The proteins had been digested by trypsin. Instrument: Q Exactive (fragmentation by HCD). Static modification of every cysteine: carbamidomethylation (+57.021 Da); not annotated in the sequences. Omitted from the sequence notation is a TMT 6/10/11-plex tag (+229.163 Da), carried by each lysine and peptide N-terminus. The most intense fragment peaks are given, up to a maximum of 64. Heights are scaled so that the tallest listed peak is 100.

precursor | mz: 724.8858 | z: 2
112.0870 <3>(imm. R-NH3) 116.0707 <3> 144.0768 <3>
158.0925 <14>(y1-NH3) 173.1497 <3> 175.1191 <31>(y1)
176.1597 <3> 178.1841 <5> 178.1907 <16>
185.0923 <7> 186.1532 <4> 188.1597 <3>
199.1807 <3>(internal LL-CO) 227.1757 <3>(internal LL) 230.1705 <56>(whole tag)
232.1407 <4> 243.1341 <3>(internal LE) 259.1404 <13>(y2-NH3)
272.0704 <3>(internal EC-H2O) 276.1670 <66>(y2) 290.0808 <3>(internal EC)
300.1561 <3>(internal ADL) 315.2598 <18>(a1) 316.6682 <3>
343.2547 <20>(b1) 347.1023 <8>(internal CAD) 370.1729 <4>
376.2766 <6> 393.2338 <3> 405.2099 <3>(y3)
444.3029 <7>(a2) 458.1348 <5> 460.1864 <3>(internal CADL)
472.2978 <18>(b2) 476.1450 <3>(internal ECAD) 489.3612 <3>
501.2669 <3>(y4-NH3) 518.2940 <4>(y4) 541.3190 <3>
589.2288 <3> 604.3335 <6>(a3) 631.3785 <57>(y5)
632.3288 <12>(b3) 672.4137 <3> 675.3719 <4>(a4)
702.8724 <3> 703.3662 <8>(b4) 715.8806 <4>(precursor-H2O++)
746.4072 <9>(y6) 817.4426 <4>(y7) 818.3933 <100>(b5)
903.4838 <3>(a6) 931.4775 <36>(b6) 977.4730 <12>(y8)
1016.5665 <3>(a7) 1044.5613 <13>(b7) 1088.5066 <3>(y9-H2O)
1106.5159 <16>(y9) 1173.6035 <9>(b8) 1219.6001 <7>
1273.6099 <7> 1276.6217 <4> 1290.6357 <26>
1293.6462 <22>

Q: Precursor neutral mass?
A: 1447.757 Da, obtained as 2 × (m/z − 1.00728).

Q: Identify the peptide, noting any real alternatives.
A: LECADLLETR (99%)

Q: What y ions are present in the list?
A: y1, y2, y3, y4, y5, y6, y7, y8 and y9.

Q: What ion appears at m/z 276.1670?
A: At m/z 276.1670 the ion is y2, which denotes the last 2 residues (TR), charge 1+.